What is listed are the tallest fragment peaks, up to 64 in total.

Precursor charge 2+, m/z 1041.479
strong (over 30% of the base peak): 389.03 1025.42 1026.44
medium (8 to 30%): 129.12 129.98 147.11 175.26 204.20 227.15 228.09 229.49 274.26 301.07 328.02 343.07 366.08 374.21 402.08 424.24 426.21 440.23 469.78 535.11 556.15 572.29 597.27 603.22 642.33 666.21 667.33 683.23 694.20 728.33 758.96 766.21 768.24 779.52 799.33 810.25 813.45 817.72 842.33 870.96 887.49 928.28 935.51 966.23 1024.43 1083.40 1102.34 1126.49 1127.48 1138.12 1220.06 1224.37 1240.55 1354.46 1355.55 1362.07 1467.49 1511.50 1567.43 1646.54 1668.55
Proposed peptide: IGGDATGGVNNTPDFNYGGQK
Reliability: near certain
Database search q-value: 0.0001; Measured neutral mass: 2080.943 Da
Explained peaks:
y1	147.11
b3	228.09
b4	343.07
y4	389.03
y5-NH3	535.11
b7	572.29
y6	666.21
b9	728.33
y7	813.45
b10	842.33
y8	928.28
y9	1025.42
y9 isotope	1026.44
y10	1126.49
y10 isotope	1127.48
y11	1240.55
y12	1354.46
y12 isotope	1355.55

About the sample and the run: Sample source (organism): Xenopus laevis. Streptavidin beads carrying biotinylated H3.3 tail peptides incubated with interphase or mitotic egg extracts, washed, on-bead trypsin/LysC digestion, C18 StageTip desalting; RSLCnano nanoLC coupled to an Orbitrap Fusion Tribrid; Sequest HF search (Proteome Discoverer). Protein digestion was performed with trypsin. How were the ions fragmented? By HCD. Fragment m/z values are accurate only to about 0.5.